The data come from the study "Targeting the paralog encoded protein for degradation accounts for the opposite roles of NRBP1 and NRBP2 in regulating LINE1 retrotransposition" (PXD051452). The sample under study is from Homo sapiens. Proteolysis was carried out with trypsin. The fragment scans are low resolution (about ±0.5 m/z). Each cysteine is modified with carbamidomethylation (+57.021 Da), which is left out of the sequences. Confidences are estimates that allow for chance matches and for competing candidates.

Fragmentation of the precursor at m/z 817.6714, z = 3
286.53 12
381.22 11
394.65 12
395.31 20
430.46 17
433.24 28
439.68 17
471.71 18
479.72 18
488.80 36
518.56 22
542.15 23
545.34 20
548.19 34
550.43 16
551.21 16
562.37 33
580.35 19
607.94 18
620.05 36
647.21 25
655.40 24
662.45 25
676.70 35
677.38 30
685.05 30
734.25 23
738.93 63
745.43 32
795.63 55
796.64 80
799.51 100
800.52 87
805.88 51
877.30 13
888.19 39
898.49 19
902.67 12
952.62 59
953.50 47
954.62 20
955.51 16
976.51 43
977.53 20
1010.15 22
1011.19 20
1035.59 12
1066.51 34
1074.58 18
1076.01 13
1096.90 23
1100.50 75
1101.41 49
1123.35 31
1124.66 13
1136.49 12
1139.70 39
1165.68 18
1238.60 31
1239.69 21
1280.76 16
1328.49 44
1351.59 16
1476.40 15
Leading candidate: CTDKGVESVFDIM(+15.99)EM(+15.99)EDEER
Match probability: 0.99
Calculated mass: 2449.9924 Da
Matched intensity: 37%
Bond coverage: 9 of 19
From protein: U5 small nuclear ribonucleoprotein 200 kDa helicase (SNRNP200, O75643)
Observed mass: 2449.992 Da
Peak assignments:
  433.24 y3
  488.80 b9++
  545.34 b5-NH3
  548.19 y4
  562.37 b5 or b10++
  620.05 b11++
  676.70 b12++
  677.38 y5
  877.30 b8
  888.19 b15++
  952.62 b16++
  976.51 b9
  977.53 b9 iso1
  1010.15 b17++
  1074.58 b18++
  1100.50 y8
  1101.41 y8 iso1
  1238.60 b11
  1239.69 b11 iso1
  1328.49 y10
  1351.59 b12